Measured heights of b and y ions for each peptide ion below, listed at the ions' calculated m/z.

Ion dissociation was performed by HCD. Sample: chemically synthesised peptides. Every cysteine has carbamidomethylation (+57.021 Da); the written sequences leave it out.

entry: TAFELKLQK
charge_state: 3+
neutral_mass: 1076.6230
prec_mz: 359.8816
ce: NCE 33
mz: [147.113,173.092,275.171,315.221,320.160,388.255,453.276,488.795,516.350,629.434,758.477]
relInt: [100,21,23,5,4,50,13,3,30,48,36]
label: ["y1","b2","y2","y5 2+","b3","y3","y7 2+","y8 2+","y4","y5","y6"]

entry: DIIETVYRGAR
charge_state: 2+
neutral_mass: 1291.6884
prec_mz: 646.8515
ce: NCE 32
mz: [175.119,229.118,303.178,342.202,411.733,471.245,476.254,532.796,572.293,589.338,622.342,721.410,822.458,951.501,1047.547,1064.585,1118.584]
relInt: [49,38,8,13,29,5,4,27,4,100,8,4,11,14,23,5,11]
label: ["y1","b2","y3","b3","y7 2+","b4","y8 2+","y9 2+","b5","y10 2+","y5","y6","y7","y8","b9","y9","b10"]

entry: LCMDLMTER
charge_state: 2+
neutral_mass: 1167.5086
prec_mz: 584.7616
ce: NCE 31
mz: [175.119,274.122,304.162,405.162,405.209,520.189,528.220,536.250,649.334,764.361,895.401,1055.432]
relInt: [10,37,3,1,10,6,9,17,31,50,100,24]
label: ["y1","b2","y2","b3","y3","b4","y8 2+","y4","y5","y6","y7","y8"]

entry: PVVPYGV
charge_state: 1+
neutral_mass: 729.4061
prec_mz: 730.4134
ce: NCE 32
mz: [175.108,197.128,296.197,338.171,393.250,435.224,534.292,556.313,613.334]
relInt: [1,41,14,15,5,100,14,2,2]
label: ["y2","b2","b3","y3","b4","y4","y5","b5","b6"]

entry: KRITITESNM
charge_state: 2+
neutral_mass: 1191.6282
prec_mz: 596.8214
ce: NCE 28
mz: [150.058,264.101,285.203,351.133,357.237,398.287,421.758,465.274,480.176,499.335,522.296,581.224,612.419,694.308,713.467,842.509,929.541,1043.584,1064.541]
relInt: [51,63,10,39,5,8,35,38,8,11,100,13,53,5,29,90,60,35,5]
label: ["y1","y2","b2","y3","b6 2+","b3","b7 2+","b8 2+","y4","b4","b9 2+","y5","b5","y6","b6","b7","b8","b9","y9"]

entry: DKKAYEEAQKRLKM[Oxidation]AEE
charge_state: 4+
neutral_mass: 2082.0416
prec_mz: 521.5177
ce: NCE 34
mz: [148.060,244.129,277.103,303.666,368.187,372.224,407.220,432.709,443.261,446.731,450.234,510.779,530.298,547.603,571.282,574.808,579.310,602.989,606.325,610.327,613.980,646.003,674.848,735.367,739.369,820.901,856.420]
relInt: [100,16,6,5,7,7,6,7,10,8,3,8,7,5,8,10,7,7,6,28,16,14,25,6,22,7,3]
label: ["y1","b2","y2","b5 2+","b6 2+","b3","y10 3+","b7 2+","b4","y7 2+","y11 3+","y8 2+","b13 3+","y13 3+","y14 3+","y9 2+","b14 3+","b15 3+","b5","y10 2+","y15 3+","b16 3+","y11 2+","b6","y12 2+","y13 2+","y14 2+"]

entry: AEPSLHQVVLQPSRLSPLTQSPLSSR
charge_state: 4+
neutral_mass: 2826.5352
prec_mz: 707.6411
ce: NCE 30
mz: [175.119,201.087,262.151,280.164,323.680,349.183,387.709,431.725,462.267,481.259,537.801,543.301,559.320,601.830,635.315,646.352,774.410,777.436,813.452,828.465,844.142,862.442,871.981,875.458,876.492,877.481,919.507,934.023,961.510,977.049,983.558,1027.573,1033.092,1074.594,1091.603,1097.121,1202.653]
relInt: [3,46,2,42,10,12,2,2,13,8,6,2,100,2,2,71,30,7,87,2,2,14,15,18,55,53,6,29,19,17,15,6,14,11,6,15,3]
label: ["y1","b2","y2","y5 2+","y6 2+","y3","y7 2+","b8 2+","y4","b9 2+","b10 2+","y10 2+","y5","b11 2+","b6","y6","y7","y21 3+","y15 2+","b15 2+","y23 3+","b8","b16 2+","y8","y24 3+","y16 2+","y25 3+","y17 2+","b9","b18 2+","y18 2+","b19 2+","y19 2+","b10","b20 2+","y20 2+","b11"]

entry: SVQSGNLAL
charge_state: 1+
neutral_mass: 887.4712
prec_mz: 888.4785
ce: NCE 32
mz: [187.108,203.139,315.166,316.223,402.198,459.220,487.287,573.263,574.320,686.347,702.378,757.384]
relInt: [51,6,91,6,28,23,2,46,5,100,11,17]
label: ["b2","y2","b3","y3","b4","b5","y5","b6","y6","b7","y7","b8"]